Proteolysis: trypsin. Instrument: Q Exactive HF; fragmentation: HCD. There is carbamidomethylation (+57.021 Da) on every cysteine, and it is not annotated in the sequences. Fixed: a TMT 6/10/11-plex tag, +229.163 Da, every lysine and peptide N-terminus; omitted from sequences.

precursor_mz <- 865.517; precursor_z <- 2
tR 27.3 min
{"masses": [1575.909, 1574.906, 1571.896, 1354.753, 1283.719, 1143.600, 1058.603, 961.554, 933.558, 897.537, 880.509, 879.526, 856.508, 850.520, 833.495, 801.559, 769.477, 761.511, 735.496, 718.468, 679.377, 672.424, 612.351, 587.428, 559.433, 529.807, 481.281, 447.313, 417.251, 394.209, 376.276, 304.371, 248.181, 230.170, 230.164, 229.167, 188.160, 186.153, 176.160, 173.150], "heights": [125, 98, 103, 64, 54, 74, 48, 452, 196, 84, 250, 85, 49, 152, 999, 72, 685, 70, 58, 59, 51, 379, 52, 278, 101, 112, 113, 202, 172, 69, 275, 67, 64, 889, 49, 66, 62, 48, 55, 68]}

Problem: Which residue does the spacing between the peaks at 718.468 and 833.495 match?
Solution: Peak-to-peak difference 115.027; matches aspartate (D), residue mass 115.027.

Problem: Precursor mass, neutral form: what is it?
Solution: Taking the proton mass 1.00728 off the m/z and then multiplying by 2 gives 1729.019 Da.

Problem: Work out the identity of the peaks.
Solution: 833.495 (b3) | 230.170 (whole tag) | 769.477 (y5) | 961.554 (b4) | 672.424 (y4) | 587.428 (b1) | 376.276 (y1) | 880.509 (y6-NH3) | 447.313 (y2) | 933.558 (a4) | 481.281 (b4^2) | 529.807 (b5^2) | 559.433 (a1) | 897.537 (y6) | 1143.600 (y8) | 394.209 (internal PPQA) | 1354.753 (b8) | 718.468 (b2) | 1283.719 (b7) | 856.508 (precursor-H2O^2) | 1058.603 (b5)

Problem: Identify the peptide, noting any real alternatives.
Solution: KMDQPPQAK
P(correct): 0.99

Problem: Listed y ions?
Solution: y1, y2, y4, y5, y6 and y8.

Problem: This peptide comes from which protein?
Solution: Heat shock 70 kDa protein 4 (HSPA4, P34932), residues 560 to 568.

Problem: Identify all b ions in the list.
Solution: b1, b2, b3, b4, b5, b7 and b8.

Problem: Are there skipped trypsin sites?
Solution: The chain stayed uncut after K1, which makes 1.